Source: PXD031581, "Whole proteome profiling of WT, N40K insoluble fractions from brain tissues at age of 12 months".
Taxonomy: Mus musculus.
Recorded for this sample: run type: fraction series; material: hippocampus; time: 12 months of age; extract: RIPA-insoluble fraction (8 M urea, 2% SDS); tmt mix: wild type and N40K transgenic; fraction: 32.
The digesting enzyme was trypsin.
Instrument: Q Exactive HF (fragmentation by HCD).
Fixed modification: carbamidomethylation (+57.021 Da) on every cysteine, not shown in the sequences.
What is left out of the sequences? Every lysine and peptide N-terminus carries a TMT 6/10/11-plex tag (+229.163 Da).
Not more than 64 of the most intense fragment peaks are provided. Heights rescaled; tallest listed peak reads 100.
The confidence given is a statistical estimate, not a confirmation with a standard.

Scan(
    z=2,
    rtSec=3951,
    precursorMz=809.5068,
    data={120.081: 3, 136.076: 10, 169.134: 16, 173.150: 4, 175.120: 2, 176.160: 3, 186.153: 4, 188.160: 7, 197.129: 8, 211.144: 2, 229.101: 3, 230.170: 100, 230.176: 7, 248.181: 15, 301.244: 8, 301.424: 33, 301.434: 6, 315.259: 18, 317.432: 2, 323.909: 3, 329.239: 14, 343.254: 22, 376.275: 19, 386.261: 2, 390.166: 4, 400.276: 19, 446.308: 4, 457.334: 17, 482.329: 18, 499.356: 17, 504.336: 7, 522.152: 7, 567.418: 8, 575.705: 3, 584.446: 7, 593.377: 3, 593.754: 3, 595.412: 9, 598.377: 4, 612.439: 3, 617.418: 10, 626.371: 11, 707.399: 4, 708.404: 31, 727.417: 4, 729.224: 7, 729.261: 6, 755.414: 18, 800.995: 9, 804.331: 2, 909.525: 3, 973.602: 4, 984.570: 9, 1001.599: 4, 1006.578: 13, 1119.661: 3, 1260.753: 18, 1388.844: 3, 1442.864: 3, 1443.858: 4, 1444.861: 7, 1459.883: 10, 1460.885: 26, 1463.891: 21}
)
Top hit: IRLPYELQK [very strong, 99%]
Mods: only the fixed ones
Calculated monoisotopic mass: 1617.0020 Da
Precursor mass error: -1.8 ppm
Backbone bonds with an ion: 7 of 8
Protein: Heat shock 70 kDa protein 4L (Hspa4l, P48722)
Species: Mus musculus
Interpreted peaks:
- 136.08: immonium Y
- 230.17: intact tag
- 315.26: a1
- 343.25: b1
- 376.28: y1
- 390.17: internal PYE
- 482.33: b2-NH3
- 499.36: b2
- 504.34: y2
- 584.45: a3
- 595.41: b3-NH3
- 612.44: b3
- 617.42: y3
- 801.00: parent-NH3^2
- 909.53: y5
- 973.60: a6
- 984.57: b6-NH3
- 1001.60: b6
- 1006.58: y6
- 1119.66: y7